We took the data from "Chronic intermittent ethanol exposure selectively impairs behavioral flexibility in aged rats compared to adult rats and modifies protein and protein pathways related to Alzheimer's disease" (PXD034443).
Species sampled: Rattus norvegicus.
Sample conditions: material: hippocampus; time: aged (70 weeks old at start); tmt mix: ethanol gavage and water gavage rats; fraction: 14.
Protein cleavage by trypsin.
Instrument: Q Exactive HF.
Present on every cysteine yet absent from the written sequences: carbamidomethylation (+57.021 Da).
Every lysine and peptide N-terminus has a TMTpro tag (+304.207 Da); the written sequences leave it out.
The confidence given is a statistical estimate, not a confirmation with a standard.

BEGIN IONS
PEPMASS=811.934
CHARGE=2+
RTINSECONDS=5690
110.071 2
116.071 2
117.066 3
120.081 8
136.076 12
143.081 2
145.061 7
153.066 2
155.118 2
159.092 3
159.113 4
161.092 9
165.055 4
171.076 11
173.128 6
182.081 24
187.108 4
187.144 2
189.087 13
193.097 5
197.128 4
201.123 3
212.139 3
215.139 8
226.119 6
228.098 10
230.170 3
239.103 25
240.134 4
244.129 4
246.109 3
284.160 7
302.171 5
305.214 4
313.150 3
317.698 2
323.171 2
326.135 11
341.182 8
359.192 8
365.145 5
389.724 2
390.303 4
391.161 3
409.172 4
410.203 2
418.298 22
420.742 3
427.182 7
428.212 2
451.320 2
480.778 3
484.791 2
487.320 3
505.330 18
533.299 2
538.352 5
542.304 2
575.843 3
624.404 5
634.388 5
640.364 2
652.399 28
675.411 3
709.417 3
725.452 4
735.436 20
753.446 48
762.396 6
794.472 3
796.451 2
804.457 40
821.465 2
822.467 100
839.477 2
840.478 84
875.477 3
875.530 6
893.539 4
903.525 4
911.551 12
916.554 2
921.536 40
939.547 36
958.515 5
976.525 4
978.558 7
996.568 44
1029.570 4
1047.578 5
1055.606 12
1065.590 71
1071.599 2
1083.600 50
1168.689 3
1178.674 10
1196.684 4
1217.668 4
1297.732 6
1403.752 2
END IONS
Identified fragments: 182.081 -> y(1), 239.103 -> y(2), 326.135 -> y(3), 427.182 -> y(4), 418.298 -> b(1), 505.330 -> b(2), 652.399 -> b(3), 753.446 -> b(4), 840.478 -> b(5), 939.547 -> b(6), 996.568 -> b(7), 1083.600 -> b(8), 1196.684 -> b(9), 1297.732 -> b(10), 409.172 -> y(4)-H2O, 487.320 -> b(2)-H2O, 634.388 -> b(3)-H2O, 735.436 -> b(4)-H2O, 822.467 -> b(5)-H2O, 921.536 -> b(6)-H2O, 978.558 -> b(7)-H2O, 1065.590 -> b(8)-H2O, 1178.674 -> b(9)-H2O, 390.303 -> a(1), 624.404 -> a(3), 725.452 -> a(4), 911.551 -> a(6), 1055.606 -> a(8), 1168.689 -> a(9), 117.066 -> internal-GS-CO, 145.061 -> internal-GS, 159.113 -> internal-SV-CO, 161.092 -> internal-TS-CO, 171.076 -> internal-TS-H2O, 173.128 -> internal-SI-CO, 187.108 -> internal-SV, 187.144 -> internal-IT-CO, 189.087 -> internal-TS, 197.128 -> internal-IT-H2O, 201.123 -> internal-SI, 215.139 -> internal-IT, 226.119 -> internal-SVG-H2O, 228.098 -> internal-TSG-H2O, 244.129 -> internal-SVG, 246.109 -> internal-TSG, 284.160 -> internal-SIT-H2O, 302.171 -> internal-SIT, 359.192 -> internal-GSIT, 120.081 -> imm(F), 136.076 -> imm(Y), 305.214 -> cleaved tag
Candidate: LSFTSVGSITSGY
ID confidence: almost certain
Not ruled out: none
PTMs: only the fixed ones; Elemental formula: C67[13C]7H116N14[15N]2O24; Monoisotopic mass: 1621.8524 Da; Backbone bonds with an ion: 12 of 12; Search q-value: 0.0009; Taxon: Rattus norvegicus; Observed mass: 1621.853 Da; Cleavage: one end was not made by the enzyme